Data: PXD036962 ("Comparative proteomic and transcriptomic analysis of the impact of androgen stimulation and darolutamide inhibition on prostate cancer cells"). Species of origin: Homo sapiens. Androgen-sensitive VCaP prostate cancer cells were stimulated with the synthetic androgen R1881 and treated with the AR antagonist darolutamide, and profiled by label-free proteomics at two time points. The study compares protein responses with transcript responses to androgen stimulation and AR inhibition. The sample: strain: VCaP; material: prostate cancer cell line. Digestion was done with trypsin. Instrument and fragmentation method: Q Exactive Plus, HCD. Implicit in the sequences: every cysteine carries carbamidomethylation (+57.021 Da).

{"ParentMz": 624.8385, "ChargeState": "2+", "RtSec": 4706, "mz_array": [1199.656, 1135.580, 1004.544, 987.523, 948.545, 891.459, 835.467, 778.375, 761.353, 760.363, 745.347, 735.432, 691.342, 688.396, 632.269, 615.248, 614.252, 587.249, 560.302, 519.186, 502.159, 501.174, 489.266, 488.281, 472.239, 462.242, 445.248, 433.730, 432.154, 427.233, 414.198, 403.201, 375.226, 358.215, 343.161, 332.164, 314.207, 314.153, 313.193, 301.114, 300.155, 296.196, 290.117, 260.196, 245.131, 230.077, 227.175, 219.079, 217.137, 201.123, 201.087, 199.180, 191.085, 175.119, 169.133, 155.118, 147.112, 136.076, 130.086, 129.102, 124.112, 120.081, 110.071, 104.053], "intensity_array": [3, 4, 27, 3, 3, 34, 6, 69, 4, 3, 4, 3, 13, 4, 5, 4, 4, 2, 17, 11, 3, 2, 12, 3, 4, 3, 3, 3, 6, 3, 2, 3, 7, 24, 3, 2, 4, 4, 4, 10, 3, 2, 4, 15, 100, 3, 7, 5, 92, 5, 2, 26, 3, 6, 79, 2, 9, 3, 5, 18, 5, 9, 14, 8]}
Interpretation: LMLISMANDLK
Confidence in the match: near certain
Modified residues: none; Theoretical neutral mass: 1247.6618 Da; Mass error: +0.5 ppm; Bonds covered: 10 of 10; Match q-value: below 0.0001; From protein: Dehydrogenase/reductase SDR family member 7 (DHRS7, Q9Y394); Residues: 272-282; Protein's organism: Homo sapiens
Ion assignments: 245.131 b2 | 217.137 a2 | 778.375 y7 | 891.459 y8 | 1004.544 y9 | 199.180 int. LI-CO | 358.215 b3 | 129.102 y1-H2O | 560.302 y5 | 260.196 y2 | 691.342 y6 | 489.266 y4 | 301.114 int. AND | 147.112 y1 | 104.053 imm. M | 375.226 y3 | 227.175 int. LI | 432.154 int. MAND | 201.123 int. IS | 130.086 y1-NH3 | 219.079 int. SM | 314.153 int. ISM-H2O | 290.117 int. SMA | 472.239 y4-NH3 | 1135.580 y10 | 314.207 int. LIS | 761.353 y7-NH3 | 760.363 y7-H2O | 987.523 y9-NH3 | 343.161 int. NDL | 191.085 int. SM-CO | 403.201 int. ISMA | 445.248 int. MLIS | 230.077 int. ND | 296.196 int. LIS-H2O | 332.164 int. ISM | 414.198 int. ANDL
Further peaks fit a co-eluting peptide: KAEVMLGHGLFSLLAER (3+, m/z 624.34): 175.119 y1 | 488.281 y4 | 688.396 y6 | 835.467 y7 | 948.545 y8 | 1199.656 y11